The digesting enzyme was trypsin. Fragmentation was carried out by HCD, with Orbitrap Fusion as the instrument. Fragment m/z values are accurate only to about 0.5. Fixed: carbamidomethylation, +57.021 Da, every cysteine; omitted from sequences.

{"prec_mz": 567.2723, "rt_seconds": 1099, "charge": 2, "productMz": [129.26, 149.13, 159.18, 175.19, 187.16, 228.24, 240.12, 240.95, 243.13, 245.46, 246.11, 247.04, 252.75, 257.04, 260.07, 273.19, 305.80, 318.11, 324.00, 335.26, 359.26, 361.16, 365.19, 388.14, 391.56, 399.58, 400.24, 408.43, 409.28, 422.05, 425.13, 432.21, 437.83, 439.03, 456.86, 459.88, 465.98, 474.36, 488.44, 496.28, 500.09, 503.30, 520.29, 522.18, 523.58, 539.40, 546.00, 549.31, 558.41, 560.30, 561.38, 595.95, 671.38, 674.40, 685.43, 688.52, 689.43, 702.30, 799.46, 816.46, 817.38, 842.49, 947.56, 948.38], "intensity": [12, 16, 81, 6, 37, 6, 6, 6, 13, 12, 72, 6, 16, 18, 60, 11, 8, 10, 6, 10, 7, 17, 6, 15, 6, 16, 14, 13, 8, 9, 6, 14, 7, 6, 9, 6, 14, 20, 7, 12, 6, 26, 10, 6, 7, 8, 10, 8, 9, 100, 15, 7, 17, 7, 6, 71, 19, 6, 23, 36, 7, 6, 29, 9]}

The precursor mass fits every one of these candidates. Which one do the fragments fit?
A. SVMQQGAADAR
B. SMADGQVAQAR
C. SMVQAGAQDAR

SVMQQGAADAR, listed as A. The matched b and y ions number 15 for A, 5 for B and 9 for C.

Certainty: very high, 99%
Peak labels: 175.19 (y1), 246.11 (y2), 361.16 (y3), 432.21 (y4), 503.30 (y5), 560.30 (y6), 688.52 (y7), 816.46 (y8), 947.56 (y9), 474.36 (y9²⁺), 187.16 (b2), 318.11 (b3), 702.30 (b7), 228.24 (y2-H2O), 671.38 (y7-NH3), 685.43 (b7-NH3), 159.18 (a2), 674.40 (a7), 558.41 (precursor-H2O²⁺), 561.38 (y6+i), 689.43 (y7+i), 817.38 (y8+i), 948.38 (y9+i)